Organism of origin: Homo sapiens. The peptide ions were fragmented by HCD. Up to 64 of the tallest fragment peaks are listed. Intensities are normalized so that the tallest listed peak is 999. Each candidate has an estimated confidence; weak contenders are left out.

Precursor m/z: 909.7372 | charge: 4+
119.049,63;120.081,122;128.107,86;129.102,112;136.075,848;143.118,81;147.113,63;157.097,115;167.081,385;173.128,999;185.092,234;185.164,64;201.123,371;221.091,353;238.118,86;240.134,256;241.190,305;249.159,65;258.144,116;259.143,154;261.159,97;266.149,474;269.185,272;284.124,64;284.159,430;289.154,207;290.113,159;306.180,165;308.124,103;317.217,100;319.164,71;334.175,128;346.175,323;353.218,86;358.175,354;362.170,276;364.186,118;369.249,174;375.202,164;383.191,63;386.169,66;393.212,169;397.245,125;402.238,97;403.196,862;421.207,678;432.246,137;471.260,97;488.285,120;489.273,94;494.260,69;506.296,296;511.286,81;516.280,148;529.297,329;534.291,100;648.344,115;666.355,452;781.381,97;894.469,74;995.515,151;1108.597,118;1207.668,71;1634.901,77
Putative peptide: SIYGIPSVINSANYVYFLGLEKVLTLDHPDAVK, 0.90
Intensity explained: 74% | Bond coverage: 15 of 32 | Organism: Homo sapiens
Labelled peaks:
| m/z | ion |
|---|---|
| 173.128 | a2 |
| 403.196 | b4-H2O |
| 136.075 | immonium Y |
| 421.207 | b4 |
| 266.149 | int. PSV-H2O |
| 666.355 | y6 |
| 284.159 | int. PSV |
| 167.081 | int. PS-H2O |
| 201.123 | b2 |
| 221.091 | int. YG |
| 529.297 | y5 |
| 346.175 | b3-H2O |
| 506.296 | a5 |
| 240.134 | int. EK-H2O |
| 185.092 | int. PS |
| 393.212 | a4 |
| 995.515 | y9 |
| 516.280 | b5-H2O |
| 432.246 | y4 |
| 334.175 | int. IYG |
| 397.245 | int. IPSV |
| 120.081 | immonium F |
| 1108.597 | y10 |
| 364.186 | b3 |
| 258.144 | int. EK |
| 157.097 | int. PS-CO |
| 648.344 | y6-H2O |
| 129.102 | y1-H2O |
| 317.217 | y3 |
| 534.291 | b5 |
| 781.381 | y7 |
| 261.159 | int. FL |
| 511.286 | y5-H2O |
| 1634.901 | y15 |
| 894.469 | y8 |
| 1207.668 | y11 |
| 284.124 | int. PDA |
| 383.191 | int. PDAV |
| 147.113 | y1 |